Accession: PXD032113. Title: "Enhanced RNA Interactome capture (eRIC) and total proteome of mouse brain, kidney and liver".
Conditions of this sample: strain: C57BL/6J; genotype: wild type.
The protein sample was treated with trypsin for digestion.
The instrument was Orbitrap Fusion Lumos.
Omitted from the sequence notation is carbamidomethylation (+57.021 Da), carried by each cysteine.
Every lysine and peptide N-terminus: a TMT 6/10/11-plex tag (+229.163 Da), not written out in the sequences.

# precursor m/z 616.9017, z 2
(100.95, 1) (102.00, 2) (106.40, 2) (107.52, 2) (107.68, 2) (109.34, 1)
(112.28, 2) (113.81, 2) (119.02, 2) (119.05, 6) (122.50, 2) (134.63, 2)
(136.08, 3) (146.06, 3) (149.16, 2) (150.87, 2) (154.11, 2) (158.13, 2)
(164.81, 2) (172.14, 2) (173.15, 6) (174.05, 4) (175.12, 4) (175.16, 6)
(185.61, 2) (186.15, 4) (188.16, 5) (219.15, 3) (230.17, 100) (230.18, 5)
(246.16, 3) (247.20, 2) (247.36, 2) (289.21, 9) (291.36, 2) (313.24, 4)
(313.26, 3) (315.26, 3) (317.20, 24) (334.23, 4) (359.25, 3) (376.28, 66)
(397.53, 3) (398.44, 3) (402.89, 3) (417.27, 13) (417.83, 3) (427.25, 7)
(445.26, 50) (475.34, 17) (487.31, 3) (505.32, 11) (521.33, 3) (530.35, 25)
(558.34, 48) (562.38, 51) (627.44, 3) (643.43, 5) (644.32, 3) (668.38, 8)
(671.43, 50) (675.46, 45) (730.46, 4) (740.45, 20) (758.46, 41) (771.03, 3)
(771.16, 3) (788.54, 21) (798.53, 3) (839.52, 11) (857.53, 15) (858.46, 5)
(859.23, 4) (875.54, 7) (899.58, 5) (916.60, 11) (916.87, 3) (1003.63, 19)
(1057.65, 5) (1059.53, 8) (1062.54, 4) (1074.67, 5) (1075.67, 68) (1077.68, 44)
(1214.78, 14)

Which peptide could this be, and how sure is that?
SQILSVK 0.99

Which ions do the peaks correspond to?
230.17 tag ion
376.28 y1
562.38 y3
445.26 b2
671.43 b4
558.34 b3
675.46 y4
758.46 b5
530.35 a3
317.20 b1
788.54 y5
740.45 b5-H2O
475.34 y2
857.53 b6
417.27 a2
916.60 y6
839.52 b6-H2O
289.21 a1
427.25 b2-H2O
899.58 y6-NH3
643.43 a4
730.46 a5
359.25 y1-NH3

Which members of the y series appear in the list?
y1, y2, y3, y4, y5 and y6.